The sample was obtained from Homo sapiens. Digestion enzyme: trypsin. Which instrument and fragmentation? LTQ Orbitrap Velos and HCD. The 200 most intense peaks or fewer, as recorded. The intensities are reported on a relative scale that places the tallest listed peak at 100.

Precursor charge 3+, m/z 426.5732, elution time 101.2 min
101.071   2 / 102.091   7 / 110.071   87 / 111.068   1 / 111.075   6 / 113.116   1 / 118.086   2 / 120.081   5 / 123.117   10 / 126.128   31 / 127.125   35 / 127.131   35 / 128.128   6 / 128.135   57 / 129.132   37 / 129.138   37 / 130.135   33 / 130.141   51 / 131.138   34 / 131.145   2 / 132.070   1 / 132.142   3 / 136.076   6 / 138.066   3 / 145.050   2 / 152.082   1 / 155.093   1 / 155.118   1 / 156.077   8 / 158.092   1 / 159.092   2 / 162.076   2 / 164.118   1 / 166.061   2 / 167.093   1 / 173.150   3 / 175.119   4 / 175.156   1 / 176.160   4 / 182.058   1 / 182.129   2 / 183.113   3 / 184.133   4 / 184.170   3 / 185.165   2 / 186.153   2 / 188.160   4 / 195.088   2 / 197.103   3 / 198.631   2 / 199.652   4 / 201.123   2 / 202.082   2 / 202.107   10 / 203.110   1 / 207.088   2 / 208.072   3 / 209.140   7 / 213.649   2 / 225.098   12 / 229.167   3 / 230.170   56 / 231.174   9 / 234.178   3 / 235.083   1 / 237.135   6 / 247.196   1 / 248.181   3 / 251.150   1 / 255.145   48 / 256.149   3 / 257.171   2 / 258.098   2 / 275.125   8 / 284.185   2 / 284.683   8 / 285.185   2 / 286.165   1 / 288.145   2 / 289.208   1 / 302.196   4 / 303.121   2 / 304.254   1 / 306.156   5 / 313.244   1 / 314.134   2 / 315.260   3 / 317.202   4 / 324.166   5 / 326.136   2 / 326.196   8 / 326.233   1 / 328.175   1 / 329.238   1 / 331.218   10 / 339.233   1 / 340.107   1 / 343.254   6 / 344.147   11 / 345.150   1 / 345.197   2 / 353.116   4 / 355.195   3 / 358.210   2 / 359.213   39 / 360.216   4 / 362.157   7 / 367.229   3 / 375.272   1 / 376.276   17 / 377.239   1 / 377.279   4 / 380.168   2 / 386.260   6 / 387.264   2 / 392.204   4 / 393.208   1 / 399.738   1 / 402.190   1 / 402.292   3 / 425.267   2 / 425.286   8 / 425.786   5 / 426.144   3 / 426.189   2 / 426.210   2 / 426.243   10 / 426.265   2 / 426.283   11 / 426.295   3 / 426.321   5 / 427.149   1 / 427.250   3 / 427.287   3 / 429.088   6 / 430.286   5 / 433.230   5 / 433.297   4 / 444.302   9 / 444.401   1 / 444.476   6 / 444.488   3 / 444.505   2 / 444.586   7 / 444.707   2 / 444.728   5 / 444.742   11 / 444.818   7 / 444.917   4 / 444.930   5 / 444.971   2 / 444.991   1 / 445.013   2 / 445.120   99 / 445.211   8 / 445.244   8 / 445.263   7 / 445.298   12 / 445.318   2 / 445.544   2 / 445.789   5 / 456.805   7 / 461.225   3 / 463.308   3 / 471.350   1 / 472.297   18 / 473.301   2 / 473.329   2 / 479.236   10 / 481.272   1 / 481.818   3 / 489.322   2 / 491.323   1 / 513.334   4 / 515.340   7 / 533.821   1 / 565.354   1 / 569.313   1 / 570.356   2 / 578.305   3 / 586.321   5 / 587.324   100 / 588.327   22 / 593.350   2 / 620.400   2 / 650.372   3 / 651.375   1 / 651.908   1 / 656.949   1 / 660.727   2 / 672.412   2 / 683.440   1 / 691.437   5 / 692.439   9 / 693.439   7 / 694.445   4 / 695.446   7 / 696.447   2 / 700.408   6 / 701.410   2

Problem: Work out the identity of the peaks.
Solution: 118.09 y1+ | 255.15 y2+ | 392.20 y3+ | 479.24 y4+ | 578.31 y5+ | 359.21 b1+ | 472.30 b2+ | 587.32 b3+ | 700.41 b4+ | 237.14 y2-H2O+ | 461.23 y4-H2O+ | 569.31 b3-H2O+ | 331.22 a1+ | 444.30 a2+ | 672.41 a4+ | 306.16 int VSH-H2O | 324.17 int VSH | 344.15 int SHH-H2O | 362.16 int SHH | 110.07 H immonium | 230.17 tag ion | 126.13 reporter | 127.13 reporter | 127.13 reporter | 128.13 reporter | 128.14 reporter | 129.13 reporter | 129.14 reporter | 130.14 reporter | 130.14 reporter | 131.14 reporter | 131.15 reporter | 111.08 H immonium isotope | 132.14 reporter isotope | 231.17 tag ion isotope | 256.15 y2+ isotope | 345.15 int SHH-H2O isotope | 360.22 b1+ isotope | 393.21 y3+ isotope | 473.30 b2+ isotope | 588.33 b3+ isotope | 701.41 b4+ isotope

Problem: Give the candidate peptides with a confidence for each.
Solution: (tmt)-ELDLVSHHV, 99%

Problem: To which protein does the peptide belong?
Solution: Nucleobindin-2 (NUCB2, P80303), residues 91 to 99.

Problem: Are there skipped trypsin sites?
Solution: Count: 0.

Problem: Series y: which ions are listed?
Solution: y1, y2, y3, y4 and y5.

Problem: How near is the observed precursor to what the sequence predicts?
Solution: A theoretical m/z of 426.5732 puts the error at -0.1 ppm.